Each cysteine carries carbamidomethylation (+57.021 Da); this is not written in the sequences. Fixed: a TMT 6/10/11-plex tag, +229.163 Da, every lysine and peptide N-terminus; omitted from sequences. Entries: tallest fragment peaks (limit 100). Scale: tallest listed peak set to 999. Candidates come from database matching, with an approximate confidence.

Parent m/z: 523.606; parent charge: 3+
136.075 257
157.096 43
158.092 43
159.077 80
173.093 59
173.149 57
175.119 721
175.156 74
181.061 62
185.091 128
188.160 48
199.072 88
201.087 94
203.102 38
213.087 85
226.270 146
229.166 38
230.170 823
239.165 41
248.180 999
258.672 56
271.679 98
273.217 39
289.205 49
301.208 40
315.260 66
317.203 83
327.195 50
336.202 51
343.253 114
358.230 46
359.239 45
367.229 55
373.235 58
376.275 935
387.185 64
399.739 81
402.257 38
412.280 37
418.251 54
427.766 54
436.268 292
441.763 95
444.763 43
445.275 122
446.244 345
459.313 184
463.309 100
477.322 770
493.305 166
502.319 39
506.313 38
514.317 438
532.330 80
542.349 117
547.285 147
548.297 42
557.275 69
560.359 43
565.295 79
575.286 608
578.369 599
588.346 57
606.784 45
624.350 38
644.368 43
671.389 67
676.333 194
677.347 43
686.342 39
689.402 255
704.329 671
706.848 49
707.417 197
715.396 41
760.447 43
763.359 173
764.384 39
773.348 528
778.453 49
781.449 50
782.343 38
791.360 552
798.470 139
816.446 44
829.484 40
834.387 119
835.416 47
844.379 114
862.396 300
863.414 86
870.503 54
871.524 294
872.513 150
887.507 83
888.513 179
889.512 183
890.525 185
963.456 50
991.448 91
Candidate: SEEESAETTK
P(correct): 99%
Calculated monoisotopic mass: 1567.7983 Da
Cleavages seen: 9 of 9
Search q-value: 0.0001
Protein match: ATP-dependent RNA helicase DDX18 (DDX18, Q9NVP1)
Neutral mass: 1567.796 Da
Order not shown by the fragments: none
What each peak is: SA internal (159.08), AE-CO internal (173.09), TT-H2O internal (185.09), AE internal (201.09), TT internal (203.10), tag ion (230.17), y2++ (239.17), a1 (289.21), b1 (317.20), y1 (376.28), a2 (418.25), b2 (446.24), y2-H2O (459.31), y2 (477.32), b3-H2O (557.28), y3-H2O (560.36), b3 (575.29), y3 (578.37), a4 (676.33), y4-H2O (689.40), b4 (704.33), y4 (707.42), b5-H2O (773.35), y5 (778.45), b5 (791.36), b6-H2O (844.38), b6 (862.40), b7 (991.45)

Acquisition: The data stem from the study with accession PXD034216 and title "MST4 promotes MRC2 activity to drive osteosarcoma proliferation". The sample was prepared from Homo sapiens. Sample conditions: strain: SaOS-2; material: osteosarcoma cells; tmt mix: MST4 overexpression and empty vector control, three replicates each. Peptides were produced with trypsin as the protease. Spectra from Orbitrap Fusion, fragmentation method HCD.